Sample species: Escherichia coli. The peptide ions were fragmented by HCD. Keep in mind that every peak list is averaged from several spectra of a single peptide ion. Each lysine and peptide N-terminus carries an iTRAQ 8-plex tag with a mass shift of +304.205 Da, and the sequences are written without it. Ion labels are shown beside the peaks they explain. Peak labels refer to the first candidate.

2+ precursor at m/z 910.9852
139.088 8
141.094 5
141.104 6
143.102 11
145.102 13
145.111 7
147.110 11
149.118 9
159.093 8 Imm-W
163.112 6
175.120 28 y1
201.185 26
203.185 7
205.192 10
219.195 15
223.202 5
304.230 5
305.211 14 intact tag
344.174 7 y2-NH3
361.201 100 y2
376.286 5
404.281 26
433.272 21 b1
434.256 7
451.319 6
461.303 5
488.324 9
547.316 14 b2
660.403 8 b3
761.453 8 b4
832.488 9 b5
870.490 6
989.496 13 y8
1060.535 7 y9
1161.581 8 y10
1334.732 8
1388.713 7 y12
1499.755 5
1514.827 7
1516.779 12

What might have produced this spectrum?
QNLTAPATMIDWR (confidence 0.99)